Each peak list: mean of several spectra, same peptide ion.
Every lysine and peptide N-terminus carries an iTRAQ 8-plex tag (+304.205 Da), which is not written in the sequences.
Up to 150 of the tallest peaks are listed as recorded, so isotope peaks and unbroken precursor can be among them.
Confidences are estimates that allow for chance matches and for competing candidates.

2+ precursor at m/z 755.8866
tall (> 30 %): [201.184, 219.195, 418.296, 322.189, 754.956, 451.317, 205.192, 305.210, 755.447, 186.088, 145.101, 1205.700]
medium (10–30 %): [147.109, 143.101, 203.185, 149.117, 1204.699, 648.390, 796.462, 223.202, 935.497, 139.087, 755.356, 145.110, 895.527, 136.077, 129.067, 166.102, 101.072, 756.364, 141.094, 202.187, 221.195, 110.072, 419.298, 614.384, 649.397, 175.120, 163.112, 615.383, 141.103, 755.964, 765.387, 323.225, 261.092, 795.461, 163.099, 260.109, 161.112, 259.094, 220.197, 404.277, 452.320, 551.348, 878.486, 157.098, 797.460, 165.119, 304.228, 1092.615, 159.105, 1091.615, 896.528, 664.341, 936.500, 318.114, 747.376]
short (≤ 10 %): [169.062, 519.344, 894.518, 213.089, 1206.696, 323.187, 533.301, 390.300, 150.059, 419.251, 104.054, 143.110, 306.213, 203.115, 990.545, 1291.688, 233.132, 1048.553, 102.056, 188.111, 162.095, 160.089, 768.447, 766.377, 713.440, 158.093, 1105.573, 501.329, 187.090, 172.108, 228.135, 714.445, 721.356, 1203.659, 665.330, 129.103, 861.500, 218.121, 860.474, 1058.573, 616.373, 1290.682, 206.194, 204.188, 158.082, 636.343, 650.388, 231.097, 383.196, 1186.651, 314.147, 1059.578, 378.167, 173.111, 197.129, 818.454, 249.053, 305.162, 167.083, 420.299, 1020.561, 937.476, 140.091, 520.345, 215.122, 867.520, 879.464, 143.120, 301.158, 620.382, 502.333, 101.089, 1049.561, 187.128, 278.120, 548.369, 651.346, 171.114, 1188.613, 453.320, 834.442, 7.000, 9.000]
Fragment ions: 150.06 y1 +M; 278.12 y2 +Q; 419.25 b1 +N; 533.30 b2 +N; 664.34 b3 +M; 765.39 b4 +T; 878.49 b5 +I; 935.50 b6 +G; 260.11 y2-H2O; 261.09 y2-NH3; 318.11 y3-NH3; 860.47 b5-H2O; 636.34 a3; 747.38 prec-NH3^2; 101.07 immonium Q; 104.05 immonium M; 305.21 intact tag; 306.21 intact tag+i; 766.38 b4+i; 936.50 b6+i
Ranking:
1) NNMTIGIGAGQM	90%
Modifications: only the fixed ones
Chemical formula: C55[13C]7H107N18[15N]O20S2
Calculated monoisotopic mass: 1509.7586 Da
Protein match: Bifunctional purine biosynthesis protein PurH (purH, P15639)
Species: Escherichia coli
Stretches of unproven order: I7-G10

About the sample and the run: The sample comes from Escherichia coli. Fragmentation: HCD.